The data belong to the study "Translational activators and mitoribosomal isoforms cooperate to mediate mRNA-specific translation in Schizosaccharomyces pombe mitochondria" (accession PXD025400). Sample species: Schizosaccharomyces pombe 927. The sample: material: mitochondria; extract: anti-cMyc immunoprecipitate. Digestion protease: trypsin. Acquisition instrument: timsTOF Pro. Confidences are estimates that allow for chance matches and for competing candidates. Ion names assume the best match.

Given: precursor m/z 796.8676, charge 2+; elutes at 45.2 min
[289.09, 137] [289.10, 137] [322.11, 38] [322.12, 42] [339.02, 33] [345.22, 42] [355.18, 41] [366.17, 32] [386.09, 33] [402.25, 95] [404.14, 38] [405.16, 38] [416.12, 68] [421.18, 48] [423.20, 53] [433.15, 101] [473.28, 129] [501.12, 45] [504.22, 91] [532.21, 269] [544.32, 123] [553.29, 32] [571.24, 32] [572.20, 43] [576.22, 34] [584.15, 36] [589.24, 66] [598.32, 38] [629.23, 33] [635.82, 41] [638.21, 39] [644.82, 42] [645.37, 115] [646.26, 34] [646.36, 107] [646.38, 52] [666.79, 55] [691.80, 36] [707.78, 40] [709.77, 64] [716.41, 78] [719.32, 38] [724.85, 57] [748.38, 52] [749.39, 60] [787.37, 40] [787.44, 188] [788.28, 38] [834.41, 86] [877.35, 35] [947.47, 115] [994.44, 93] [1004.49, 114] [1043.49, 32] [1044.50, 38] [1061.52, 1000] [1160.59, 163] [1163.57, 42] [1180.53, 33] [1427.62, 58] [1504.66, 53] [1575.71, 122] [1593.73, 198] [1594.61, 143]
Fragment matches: 345.22 [y3 +GLR]; 402.25 [y4 +G]; 473.28 [y5 +A]; 544.32 [y6 +A]; 645.37 [y7 +T]; 716.41 [y8 +A]; 787.44 [y9 +A]; 947.47 [y10 +C[+57.0215]]; 1004.49 [y11 +G]; 1061.52 [y12 +G]; 1160.59 [y13 +V]; 644.82 [y14++ +Q]; 724.85 [y15++ +C[+57.0215]]; 433.15 [b4]; 532.21 [b5 +V]; 589.24 [b6 +G]; 646.26 [b7 +G]; 1043.49 [y12-H2O]; 1044.50 [y12-NH3]; 635.82 [y14-H2O++]; 416.12 [b4-NH3]; 571.24 [b6-H2O]; 629.23 [b7-NH3]; 788.28 [b8-H2O]; 405.16 [a4]; 504.22 [a5]
Potential peptides:
1) GSC[+57.0215]QVGGC[+57.0215]AATAAGGLR (prob. 99%)
Mods: carbamidomethylation on C3 and carbamidomethylation on C8
Monoisotopic mass: 1591.7195 Da
Precursor error: +0.7 ppm
Matched intensity: 58%
Bond coverage: 13 of 16
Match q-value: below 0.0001
Source protein: Putative D-lactate dehydrogenase C713.03, mitochondrial (SPBC713.03, Q9C1X2)
Residues: 193-209
Species: Schizosaccharomyces pombe
Neutral mass: 1591.721 Da